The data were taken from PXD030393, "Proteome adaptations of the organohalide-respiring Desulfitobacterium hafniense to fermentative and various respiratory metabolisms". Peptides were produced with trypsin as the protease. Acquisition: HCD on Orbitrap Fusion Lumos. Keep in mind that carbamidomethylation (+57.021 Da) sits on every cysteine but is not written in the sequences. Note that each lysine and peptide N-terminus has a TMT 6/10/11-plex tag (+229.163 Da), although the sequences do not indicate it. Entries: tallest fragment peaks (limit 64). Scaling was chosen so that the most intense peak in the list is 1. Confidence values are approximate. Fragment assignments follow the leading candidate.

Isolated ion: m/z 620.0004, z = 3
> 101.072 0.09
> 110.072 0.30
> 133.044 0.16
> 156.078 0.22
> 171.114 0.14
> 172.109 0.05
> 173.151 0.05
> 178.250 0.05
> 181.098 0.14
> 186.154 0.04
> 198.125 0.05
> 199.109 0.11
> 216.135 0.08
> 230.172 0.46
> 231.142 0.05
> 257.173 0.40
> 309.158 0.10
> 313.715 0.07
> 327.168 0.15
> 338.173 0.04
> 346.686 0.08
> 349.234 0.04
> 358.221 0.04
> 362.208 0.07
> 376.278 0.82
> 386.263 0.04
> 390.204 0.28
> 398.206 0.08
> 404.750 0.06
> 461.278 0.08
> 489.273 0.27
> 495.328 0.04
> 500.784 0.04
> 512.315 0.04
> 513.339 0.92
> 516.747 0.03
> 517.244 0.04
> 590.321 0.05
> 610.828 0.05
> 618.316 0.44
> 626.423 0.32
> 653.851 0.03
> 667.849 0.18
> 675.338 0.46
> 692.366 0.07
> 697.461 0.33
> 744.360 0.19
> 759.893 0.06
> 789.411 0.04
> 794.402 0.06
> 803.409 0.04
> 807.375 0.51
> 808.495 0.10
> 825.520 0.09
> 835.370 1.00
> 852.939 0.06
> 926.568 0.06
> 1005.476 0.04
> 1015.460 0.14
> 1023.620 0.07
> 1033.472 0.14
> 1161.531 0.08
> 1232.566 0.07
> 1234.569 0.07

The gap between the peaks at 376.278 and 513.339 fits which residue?
Here the gap is 137.061, a match for histidine (H) with its residue mass of 137.059.

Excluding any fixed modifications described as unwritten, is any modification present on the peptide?
Negative.

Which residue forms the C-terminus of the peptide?
Lysine, K.

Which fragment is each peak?
376.278 y1; 513.339 y2; 257.173 y2(2+); 626.423 y3; 313.715 y3(2+); 697.461 y4; 349.234 y4(2+); 825.520 y5; 926.568 y6; 1023.620 y7; 512.315 y7(2+); 390.204 b1; 489.273 b2; 618.316 b3; 675.338 b4; 835.370 b5; 1033.472 b7; 1161.531 b8; 1232.566 b9; 495.328 y2-18; 808.495 y5-17; 404.750 y5-17(2+); 1015.460 b7-18; 362.208 a1; 461.278 a2; 590.321 a3; 807.375 a5; 1005.476 a7; 171.114 int(PT-28); 181.098 int(PT-18); 199.109 int(PT); 309.158 int(PTQ-18); 327.168 int(PTQ); 398.206 int(PTQA); 101.072 imm. Q; 110.072 imm. H; 133.044 imm. C(cam); 230.172 cleaved tag

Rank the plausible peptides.
CVEGCPTQALHK
Conf.: near certain, 99%

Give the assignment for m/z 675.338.
m/z 675.338, ion b4, the first 4 residues (CVEG), charge 1+.

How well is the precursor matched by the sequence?
m/z (calc) = 619.9954; error = +8.1 ppm.

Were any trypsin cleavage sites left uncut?
None present.